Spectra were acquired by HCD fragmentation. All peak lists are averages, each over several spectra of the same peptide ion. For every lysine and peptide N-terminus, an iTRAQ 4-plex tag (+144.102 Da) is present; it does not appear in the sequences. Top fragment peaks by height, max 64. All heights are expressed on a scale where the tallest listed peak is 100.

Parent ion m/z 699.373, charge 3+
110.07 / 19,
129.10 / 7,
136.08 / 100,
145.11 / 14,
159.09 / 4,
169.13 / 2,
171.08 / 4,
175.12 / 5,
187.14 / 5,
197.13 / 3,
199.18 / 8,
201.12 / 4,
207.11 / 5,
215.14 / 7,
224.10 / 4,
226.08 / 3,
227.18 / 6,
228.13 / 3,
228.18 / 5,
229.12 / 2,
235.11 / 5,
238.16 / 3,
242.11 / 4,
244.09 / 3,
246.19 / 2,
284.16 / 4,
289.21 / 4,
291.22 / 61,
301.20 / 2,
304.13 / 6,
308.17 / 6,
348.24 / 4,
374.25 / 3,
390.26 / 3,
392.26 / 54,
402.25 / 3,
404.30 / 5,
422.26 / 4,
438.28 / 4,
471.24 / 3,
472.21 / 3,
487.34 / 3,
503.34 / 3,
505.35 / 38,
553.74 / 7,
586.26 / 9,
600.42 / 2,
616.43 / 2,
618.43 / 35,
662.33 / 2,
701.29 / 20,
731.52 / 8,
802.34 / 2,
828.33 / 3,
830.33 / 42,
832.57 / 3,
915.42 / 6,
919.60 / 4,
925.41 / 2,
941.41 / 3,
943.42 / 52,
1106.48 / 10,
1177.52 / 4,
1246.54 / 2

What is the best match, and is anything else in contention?
1. YYDDELYASTIILTK (prob. 99%)

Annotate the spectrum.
{"immonium Y": 136.08, "whole tag": 145.11, "internal TI-28": 187.14, "internal TI-18": 197.13, "internal II-28": 199.18, "internal YA-28": 207.11, "internal TI": 215.14, "internal II": 227.18, "internal YA": 235.11, "y1": 291.22, "b1": 308.17, "y2-18": 374.25, "y2": 392.26, "b2": 471.24, "y3-18": 487.34, "y3": 505.35, "b3": 586.26, "y4-18": 600.42, "y4": 618.43, "b4": 701.29, "y5": 731.52, "a5": 802.34, "b5": 830.33, "y6": 832.57, "a6": 915.42, "y7": 919.60, "b6-18": 925.41, "b6": 943.42, "b7": 1106.48, "b8": 1177.52, "b9-18": 1246.54}

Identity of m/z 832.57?
The m/z 832.57 peak is y6, meaning the last 6 residues (TIILTK), charge 1+.

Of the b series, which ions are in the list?
b1, b2, b3, b4, b5, b6, b7 and b8.

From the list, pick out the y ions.
y1, y2, y3, y4, y5, y6 and y7.